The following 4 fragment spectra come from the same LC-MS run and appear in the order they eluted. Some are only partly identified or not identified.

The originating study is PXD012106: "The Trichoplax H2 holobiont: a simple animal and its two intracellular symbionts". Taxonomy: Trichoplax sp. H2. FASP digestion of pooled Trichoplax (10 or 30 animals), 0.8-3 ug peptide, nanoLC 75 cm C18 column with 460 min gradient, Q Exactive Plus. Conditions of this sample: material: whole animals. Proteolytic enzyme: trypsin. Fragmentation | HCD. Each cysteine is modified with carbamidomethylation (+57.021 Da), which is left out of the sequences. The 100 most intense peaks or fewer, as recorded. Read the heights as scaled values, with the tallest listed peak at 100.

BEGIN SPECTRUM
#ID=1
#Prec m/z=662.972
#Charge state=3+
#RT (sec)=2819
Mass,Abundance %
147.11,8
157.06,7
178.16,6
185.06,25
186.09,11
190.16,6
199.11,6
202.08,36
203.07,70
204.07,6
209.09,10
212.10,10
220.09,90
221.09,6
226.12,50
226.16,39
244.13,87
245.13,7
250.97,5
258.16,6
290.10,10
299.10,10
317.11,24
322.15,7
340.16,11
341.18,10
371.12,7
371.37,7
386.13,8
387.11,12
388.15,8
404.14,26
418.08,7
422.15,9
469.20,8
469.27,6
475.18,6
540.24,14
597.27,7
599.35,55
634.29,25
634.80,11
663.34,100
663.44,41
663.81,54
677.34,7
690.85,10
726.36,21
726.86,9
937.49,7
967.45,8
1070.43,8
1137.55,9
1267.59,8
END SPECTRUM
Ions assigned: 220.09 -> y2, 422.15 -> y4, 244.13 -> b2, 341.18 -> b3, 469.27 -> b4, 937.49 -> b8, 1267.59 -> b12, 634.29 -> b12^2, 690.85 -> b13^2, 726.36 -> b14^2, 202.08 -> y2-H2O, 203.07 -> y2-NH3, 317.11 -> y3-H2O, 404.14 -> y4-H2O, 226.12 -> b2-H2O, 597.27 -> b11-NH3^2, 186.09 -> int. AN, 212.10 -> int. PN, 226.16 -> int. PK, 290.10 -> int. SDS, 340.16 -> int. PNQ, 388.15 -> int. ANSD, 469.20 -> int. PNQE, 540.24 -> int. PNQEA, 204.07 -> y2-NH3 iso1, 221.09 -> y2 iso1, 245.13 -> b2 iso1, 634.80 -> b12^2 iso1, 726.86 -> b14^2 iso1
Candidate sequences:
  KDPKPNQEASN(+0.98)GIANSDSN (prob. 0.80)
  KDPKPN(+0.98)QEASNGIANSDSN (prob. 0.15)

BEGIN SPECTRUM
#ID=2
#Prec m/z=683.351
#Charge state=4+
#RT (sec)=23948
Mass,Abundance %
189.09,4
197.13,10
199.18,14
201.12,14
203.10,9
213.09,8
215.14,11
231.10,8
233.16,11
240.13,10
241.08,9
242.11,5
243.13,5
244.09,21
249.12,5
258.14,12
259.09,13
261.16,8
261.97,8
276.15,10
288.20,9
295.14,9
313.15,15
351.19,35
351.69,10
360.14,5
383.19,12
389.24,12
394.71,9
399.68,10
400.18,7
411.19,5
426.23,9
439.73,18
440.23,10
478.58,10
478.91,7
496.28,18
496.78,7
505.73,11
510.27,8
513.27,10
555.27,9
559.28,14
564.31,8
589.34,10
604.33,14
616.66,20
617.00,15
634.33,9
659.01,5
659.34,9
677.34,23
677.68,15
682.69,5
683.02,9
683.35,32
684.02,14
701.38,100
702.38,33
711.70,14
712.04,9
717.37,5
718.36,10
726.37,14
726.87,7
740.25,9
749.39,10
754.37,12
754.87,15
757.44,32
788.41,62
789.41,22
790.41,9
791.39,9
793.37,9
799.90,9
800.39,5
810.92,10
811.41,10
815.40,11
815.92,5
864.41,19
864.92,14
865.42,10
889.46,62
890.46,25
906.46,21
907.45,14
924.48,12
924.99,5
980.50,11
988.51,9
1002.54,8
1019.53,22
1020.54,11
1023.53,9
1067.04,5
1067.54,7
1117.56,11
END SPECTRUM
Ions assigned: 276.15 -> y2, 389.24 -> y3, 604.33 -> y5, 701.38 -> y6, 351.19 -> y6^2, 788.41 -> y7, 394.71 -> y7^2, 889.46 -> y8, 1002.54 -> y9, 258.14 -> b2, 793.37 -> b6, 906.46 -> b7, 1019.53 -> b8, 510.27 -> b8^2, 634.33 -> b10^2, 799.90 -> b13^2, 864.41 -> b14^2, 240.13 -> b2-H2O, 726.37 -> b12-H2O^2, 189.09 -> int. TS, 197.13 -> int. LT-H2O, 203.10 -> int. TT, 213.09 -> int. TE-H2O, 215.14 -> int. LT, 231.10 -> int. TE, 233.16 -> int. IF-CO, 241.08 -> int. EE-H2O, 243.13 -> int. EL, 249.12 -> int. FT, 259.09 -> int. EE, 261.16 -> int. IF, 295.14 -> int. PSQ-H2O, 313.15 -> int. PSQ, 360.14 -> int. TEE, 400.18 -> int. SPSQ, 426.23 -> int. PSQI, 555.27 -> int. PSQIE, 351.69 -> y6^2 iso1, 702.38 -> y6 iso1, 726.87 -> b12-H2O^2 iso1, 789.41 -> y7 iso1, 790.41 -> y7 iso2, 864.92 -> b14^2 iso1, 865.42 -> b14^2 iso2, 890.46 -> y8 iso1, 907.45 -> b7 iso1, 1020.54 -> b8 iso1
Candidate sequences:
  KEEKDYIIFTTTEELTSPSQIEK isolated at M+1 (prob. 0.99)
PTMs: none

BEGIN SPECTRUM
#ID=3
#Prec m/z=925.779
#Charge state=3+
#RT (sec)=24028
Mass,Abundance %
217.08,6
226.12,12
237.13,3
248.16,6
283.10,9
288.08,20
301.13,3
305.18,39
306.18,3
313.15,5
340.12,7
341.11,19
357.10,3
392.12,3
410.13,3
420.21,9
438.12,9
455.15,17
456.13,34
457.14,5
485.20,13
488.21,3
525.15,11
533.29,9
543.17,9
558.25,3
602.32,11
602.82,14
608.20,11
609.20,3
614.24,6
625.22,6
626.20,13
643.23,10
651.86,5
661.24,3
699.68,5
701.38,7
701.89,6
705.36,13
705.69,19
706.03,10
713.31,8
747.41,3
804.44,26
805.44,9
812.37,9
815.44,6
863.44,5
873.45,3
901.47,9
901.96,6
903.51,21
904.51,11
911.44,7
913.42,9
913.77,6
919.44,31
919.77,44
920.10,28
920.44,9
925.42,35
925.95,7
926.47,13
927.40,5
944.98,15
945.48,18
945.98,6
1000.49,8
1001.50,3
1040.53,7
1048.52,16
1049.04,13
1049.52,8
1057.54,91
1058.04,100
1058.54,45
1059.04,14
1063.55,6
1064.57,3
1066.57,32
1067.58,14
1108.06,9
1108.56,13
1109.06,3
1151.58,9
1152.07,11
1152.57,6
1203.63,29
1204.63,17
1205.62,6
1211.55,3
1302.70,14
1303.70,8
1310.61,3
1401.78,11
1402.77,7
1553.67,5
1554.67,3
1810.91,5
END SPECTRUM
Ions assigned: 248.16 -> y2, 305.18 -> y3, 420.21 -> y4, 533.29 -> y5, 747.41 -> y7, 804.44 -> y8, 903.51 -> y9, 1066.57 -> y10, 1203.63 -> y11, 602.32 -> y11^2, 1302.70 -> y12, 651.86 -> y12^2, 1401.78 -> y13, 701.38 -> y13^2, 815.44 -> y15^2, 901.47 -> y17^2, 944.98 -> y18^2, 1057.54 -> y20^2, 1108.06 -> y21^2, 1151.58 -> y22^2, 661.24 -> b7, 1000.49 -> y19-NH3^2, 1048.52 -> y20-H2O^2, 283.10 -> b3-H2O, 340.12 -> b4-H2O, 341.11 -> b4-NH3, 455.15 -> b5-H2O, 456.13 -> b5-NH3, 543.17 -> b6-NH3, 643.23 -> b7-H2O, 1553.67 -> b16-H2O, 927.40 -> b18-H2O^2, 919.44 -> precursor-H2O^3, 226.12 -> int. PQ, 237.13 -> int. VH, 288.08 -> int. N(+0.98)GD, 301.13 -> int. HY, 313.15 -> int. PQS, 485.20 -> int. PQSGD, 614.24 -> int. PQSGDE, 306.18 -> y3 iso1, 457.14 -> b5-NH3 iso1, 602.82 -> y11^2 iso1, 701.89 -> y13^2 iso1, 805.44 -> y8 iso1, 904.51 -> y9 iso1, 919.77 -> precursor-H2O^3 iso1, 920.10 -> precursor-H2O^3 iso2, 920.44 -> precursor-H2O^3 iso3, 945.48 -> y18^2 iso1, 945.98 -> y18^2 iso2, 1058.04 -> y20^2 iso1, 1058.54 -> y20^2 iso2, 1059.04 -> y20^2 iso3, 1067.58 -> y10 iso1, 1108.56 -> y21^2 iso1, 1109.06 -> y21^2 iso2, 1204.63 -> y11 iso1, 1303.70 -> y12 iso1, 1554.67 -> b16-H2O iso1
Candidate sequences:
  QGN(+0.98)GDSTPQSGDEVVVHYVGTLLDGTK isolated at M+1 (prob. 0.90)
PTMs: deamidation on N3

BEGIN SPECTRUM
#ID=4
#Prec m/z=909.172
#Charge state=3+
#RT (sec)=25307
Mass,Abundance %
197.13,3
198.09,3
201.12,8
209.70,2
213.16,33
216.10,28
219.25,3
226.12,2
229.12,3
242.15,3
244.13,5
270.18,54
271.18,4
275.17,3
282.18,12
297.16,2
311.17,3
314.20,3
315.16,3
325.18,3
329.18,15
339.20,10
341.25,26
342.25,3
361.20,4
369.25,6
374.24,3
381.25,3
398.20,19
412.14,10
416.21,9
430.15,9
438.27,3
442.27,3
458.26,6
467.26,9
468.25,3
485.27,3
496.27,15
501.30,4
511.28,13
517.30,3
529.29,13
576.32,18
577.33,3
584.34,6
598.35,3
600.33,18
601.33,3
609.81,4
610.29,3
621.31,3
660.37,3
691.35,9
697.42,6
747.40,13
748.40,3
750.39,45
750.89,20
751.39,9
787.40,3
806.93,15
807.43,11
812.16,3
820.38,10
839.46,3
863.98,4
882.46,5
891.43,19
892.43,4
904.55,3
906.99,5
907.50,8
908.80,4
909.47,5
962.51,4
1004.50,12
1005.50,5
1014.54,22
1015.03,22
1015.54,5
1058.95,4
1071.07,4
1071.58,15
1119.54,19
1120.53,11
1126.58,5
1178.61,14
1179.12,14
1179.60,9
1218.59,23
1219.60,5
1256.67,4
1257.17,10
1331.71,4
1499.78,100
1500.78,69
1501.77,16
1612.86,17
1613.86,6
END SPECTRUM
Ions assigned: 361.20 -> y2, 576.32 -> y4, 691.35 -> y5, 820.38 -> y6, 891.43 -> y7, 1004.50 -> y8, 1119.54 -> y9, 1218.59 -> y10, 609.81 -> y10^2, 1331.71 -> y11, 1499.78 -> y13, 750.39 -> y13^2, 1612.86 -> y14, 806.93 -> y14^2, 906.99 -> y16^2, 1014.54 -> y18^2, 1071.07 -> y19^2, 1178.61 -> y21^2, 1256.67 -> y23^2, 213.16 -> b2, 270.18 -> b3, 369.25 -> b4, 584.34 -> b6, 697.42 -> b7, 962.51 -> y17-NH3^2, 1126.58 -> y20-NH3^2, 438.27 -> b5-H2O, 341.25 -> a4, 198.09 -> int. SQ-H2O, 201.12 -> int. LS, 216.10 -> int. SQ, 226.12 -> int. GVS-H2O, 229.12 -> int. DL, 242.15 -> int. QL, 244.13 -> int. GVS, 282.18 -> int. LPA, 297.16 -> int. VSQ-H2O, 311.17 -> int. SQL-H2O, 314.20 -> int. SLL, 315.16 -> int. VSQ, 329.18 -> int. SQL, 381.25 -> int. PAIV, 416.21 -> int. SQLS, 496.27 -> int. PAIVD, 271.18 -> b3 iso1, 342.25 -> a4 iso1, 577.33 -> y4 iso1, 750.89 -> y13^2 iso1, 751.39 -> y13^2 iso2, 892.43 -> y7 iso1, 907.50 -> y16^2 iso1, 1005.50 -> y8 iso1, 1015.03 -> y18^2 iso1, 1015.54 -> y18^2 iso2, 1071.58 -> y19^2 iso1, 1120.53 -> y9 iso1, 1179.12 -> y21^2 iso1, 1219.60 -> y10 iso1, 1257.17 -> y23^2 iso1, 1500.78 -> y13 iso1, 1501.77 -> y13 iso2, 1613.86 -> y14 iso1
Candidate sequences:
  VIGVSQLSQSLLPAIVDLAEDSKWR isolated at M+1 (prob. 0.99)
PTMs: none